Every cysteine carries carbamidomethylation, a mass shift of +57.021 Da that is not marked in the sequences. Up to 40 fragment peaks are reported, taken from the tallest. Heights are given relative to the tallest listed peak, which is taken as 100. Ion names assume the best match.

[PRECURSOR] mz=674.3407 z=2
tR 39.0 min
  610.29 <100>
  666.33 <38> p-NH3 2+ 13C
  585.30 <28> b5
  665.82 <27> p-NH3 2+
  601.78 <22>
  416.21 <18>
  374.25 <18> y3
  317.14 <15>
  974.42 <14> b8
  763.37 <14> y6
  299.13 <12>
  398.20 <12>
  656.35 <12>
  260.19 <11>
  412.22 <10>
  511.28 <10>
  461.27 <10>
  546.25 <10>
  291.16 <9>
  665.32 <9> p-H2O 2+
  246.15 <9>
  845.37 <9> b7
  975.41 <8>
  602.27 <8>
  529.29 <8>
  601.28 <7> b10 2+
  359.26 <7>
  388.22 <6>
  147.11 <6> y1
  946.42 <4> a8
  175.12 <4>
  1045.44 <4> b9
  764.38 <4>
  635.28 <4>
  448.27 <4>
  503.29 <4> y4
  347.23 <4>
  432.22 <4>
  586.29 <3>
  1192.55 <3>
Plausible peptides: {"RIEADMEEARK": "99%"}
Share of listed intensity explained: 36%; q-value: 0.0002; Precursor neutral mass: 1346.667 Da

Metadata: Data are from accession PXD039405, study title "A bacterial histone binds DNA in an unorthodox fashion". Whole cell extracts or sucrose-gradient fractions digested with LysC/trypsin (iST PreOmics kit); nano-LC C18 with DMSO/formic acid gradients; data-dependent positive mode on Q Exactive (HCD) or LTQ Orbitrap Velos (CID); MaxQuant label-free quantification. Sample details: organism: Bdellovibrio bacteriovorus; material: cells; extract: whole cell extract; method: Q Exactive, HCD, 120 min gradient. Digest: trypsin. Fragmentation was carried out by HCD.